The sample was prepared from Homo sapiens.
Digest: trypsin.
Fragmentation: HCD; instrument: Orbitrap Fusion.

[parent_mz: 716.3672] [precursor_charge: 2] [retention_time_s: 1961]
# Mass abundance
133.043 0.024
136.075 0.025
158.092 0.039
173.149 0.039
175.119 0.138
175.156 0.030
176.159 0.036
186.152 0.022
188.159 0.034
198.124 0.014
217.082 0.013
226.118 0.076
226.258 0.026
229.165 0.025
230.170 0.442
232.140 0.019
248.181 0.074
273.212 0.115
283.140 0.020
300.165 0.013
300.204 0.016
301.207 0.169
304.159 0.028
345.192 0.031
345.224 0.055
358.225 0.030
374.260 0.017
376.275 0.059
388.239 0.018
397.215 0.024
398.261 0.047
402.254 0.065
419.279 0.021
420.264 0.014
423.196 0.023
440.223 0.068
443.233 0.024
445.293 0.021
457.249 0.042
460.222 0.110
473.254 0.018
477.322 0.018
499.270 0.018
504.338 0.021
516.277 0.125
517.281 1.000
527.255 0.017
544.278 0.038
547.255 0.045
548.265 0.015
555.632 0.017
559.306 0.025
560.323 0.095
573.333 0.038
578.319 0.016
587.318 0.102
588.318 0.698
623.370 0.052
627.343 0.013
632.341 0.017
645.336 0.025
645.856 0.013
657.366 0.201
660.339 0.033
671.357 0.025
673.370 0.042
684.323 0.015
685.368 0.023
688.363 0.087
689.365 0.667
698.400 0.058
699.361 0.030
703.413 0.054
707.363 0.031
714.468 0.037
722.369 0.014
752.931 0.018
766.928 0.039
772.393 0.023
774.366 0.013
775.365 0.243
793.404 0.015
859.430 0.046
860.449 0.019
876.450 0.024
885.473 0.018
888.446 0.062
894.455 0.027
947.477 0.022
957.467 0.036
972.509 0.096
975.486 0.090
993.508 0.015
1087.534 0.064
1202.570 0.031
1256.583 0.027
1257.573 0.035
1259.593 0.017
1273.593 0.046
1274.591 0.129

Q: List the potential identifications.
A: [TMT6plex]-DDSLDLSPQGR
How sure: secure

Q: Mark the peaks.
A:
- 175.119: y(1)
- 232.140: y(2)
- 457.249: y(4)
- 544.278: y(5)
- 657.366: y(6)
- 772.393: y(7)
- 885.473: y(8)
- 972.509: y(9)
- 1087.534: y(10)
- 345.192: b(1)
- 460.222: b(2)
- 547.255: b(3)
- 660.339: b(4)
- 775.365: b(5)
- 888.446: b(6)
- 975.486: b(7)
- 158.092: y(1)-NH3
- 440.223: y(4)-NH3
- 527.255: y(5)-NH3
- 957.467: b(7)-H2O
- 632.341: a(4)
- 860.449: a(6)
- 707.363: precursor-H2O++
- 283.140: int. PQG
- 230.170: whole tag